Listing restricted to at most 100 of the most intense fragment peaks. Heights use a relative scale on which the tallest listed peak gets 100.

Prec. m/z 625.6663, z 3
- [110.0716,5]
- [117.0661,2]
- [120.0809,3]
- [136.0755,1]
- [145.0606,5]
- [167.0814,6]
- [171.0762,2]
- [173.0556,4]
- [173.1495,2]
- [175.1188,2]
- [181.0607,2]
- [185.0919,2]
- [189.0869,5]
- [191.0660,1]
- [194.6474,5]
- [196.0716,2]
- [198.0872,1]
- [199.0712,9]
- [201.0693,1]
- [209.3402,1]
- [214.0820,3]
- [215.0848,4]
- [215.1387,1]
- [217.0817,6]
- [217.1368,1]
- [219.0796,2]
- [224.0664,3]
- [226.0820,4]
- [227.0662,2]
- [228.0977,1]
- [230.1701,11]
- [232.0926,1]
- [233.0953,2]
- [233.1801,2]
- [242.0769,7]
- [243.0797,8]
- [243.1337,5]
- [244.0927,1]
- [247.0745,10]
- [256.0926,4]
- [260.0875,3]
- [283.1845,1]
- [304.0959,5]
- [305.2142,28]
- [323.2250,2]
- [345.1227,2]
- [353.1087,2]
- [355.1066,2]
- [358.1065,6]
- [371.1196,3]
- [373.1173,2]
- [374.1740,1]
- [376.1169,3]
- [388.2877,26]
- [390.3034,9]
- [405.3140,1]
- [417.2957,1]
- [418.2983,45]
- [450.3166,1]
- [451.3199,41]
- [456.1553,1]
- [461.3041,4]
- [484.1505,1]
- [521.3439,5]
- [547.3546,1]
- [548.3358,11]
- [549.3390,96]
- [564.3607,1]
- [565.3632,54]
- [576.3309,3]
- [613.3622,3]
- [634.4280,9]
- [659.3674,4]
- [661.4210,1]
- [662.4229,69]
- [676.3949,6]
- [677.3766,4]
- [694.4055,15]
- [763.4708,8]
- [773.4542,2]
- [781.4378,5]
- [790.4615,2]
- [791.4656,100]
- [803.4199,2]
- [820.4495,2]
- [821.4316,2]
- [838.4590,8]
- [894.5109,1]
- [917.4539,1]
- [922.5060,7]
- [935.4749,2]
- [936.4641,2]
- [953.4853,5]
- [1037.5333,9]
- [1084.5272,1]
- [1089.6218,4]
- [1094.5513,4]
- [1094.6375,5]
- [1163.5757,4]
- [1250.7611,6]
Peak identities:
451.3199 y1
565.3632 y2
283.1845 y2 2+
694.4055 y3
781.4378 y4
838.4590 y5
953.4853 y6
1084.5272 y7
418.2983 b1
549.3390 b2
662.4229 b3
791.4656 b4
922.5060 b5
1037.5333 b6
1094.5513 b7
547.3546 y2-H2O
548.3358 y2-NH3
676.3949 y3-H2O
677.3766 y3-NH3
820.4495 y5-H2O
821.4316 y5-NH3
935.4749 y6-H2O
936.4641 y6-NH3
773.4542 b4-H2O
1163.5757 b8-H2O
390.3034 a1
521.3439 a2
634.4280 a3
763.4708 a4
894.5109 a5
117.0661 internal-GS-CO
145.0606 internal-GS
173.0556 internal-DG
189.0869 internal-SE-CO
199.0712 internal-SE-H2O
215.1387 internal-IE-CO
217.0817 internal-SE
219.0796 internal-MD-CO
226.0820 internal-EN-H2O
242.0769 internal-DGS-H2O
243.1337 internal-IE
244.0927 internal-EN
247.0745 internal-MD
260.0875 internal-DGS
304.0959 internal-MDG
358.1065 internal-EMD-H2O
374.1740 internal-MIE
376.1169 internal-EMD
305.2142 intact tag
Peptide candidates:
1) (tmtpro)-LMIEMDGSENK(tmtpro) (99%)
Elemental formula: C67[13C]14H137N15[15N]4O26S2 | Precursor mass error: -0.2 ppm | Cleavages seen: 10 of 10 | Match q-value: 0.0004 | Source protein: phosphopyruvate hydratase (LOC103066218, A0A9F5MZE3) | Residues: 124-134 | Order not fixed by the main ion series: none

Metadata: The sample was obtained from Python bivittatus. The sample: material: heart ventricle tissue; mixed: pooled feeding timepoints (TMT multiplex). Protein digestion was performed with trypsin. Analysis was carried out on Q Exactive HF-X. Processing: isotope clusters collapsed and converted to charge 1; other peaks left as measured.